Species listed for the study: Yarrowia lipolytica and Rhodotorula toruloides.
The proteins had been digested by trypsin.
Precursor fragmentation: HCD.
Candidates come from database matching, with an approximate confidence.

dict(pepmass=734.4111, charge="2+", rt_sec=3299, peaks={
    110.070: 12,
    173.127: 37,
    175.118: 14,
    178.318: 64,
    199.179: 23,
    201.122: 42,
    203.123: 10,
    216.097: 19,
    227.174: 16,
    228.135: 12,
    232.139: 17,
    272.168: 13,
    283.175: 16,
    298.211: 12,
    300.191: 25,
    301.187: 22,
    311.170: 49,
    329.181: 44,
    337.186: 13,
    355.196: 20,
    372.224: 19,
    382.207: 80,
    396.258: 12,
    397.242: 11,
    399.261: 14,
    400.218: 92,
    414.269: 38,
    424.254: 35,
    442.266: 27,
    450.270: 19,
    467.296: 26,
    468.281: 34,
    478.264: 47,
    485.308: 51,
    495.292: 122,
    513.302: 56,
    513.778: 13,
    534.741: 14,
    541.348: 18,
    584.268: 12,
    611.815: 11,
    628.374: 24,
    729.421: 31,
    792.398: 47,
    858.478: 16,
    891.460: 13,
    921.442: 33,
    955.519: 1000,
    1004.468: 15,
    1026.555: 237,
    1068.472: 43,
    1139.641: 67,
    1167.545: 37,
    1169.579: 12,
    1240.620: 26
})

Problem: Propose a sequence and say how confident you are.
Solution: LGGTLAPETSPVIGR, near certain, 99%

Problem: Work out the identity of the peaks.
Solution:
955.519,y9+
1026.555,y10+
495.292,b6-H2O+
1139.641,y11+
513.302,b6+
485.308,a6+
311.170,b4-H2O+
478.264,y9++
329.181,b4+
414.269,a5+
424.254,b5-H2O+
729.421,y7+
442.266,b5+
628.374,y6+
301.187,a4+
216.097,int GGT
541.348,y5+
232.139,y2+
175.118,y1+
513.778,y10++
228.135,b3+
397.242,int SPVI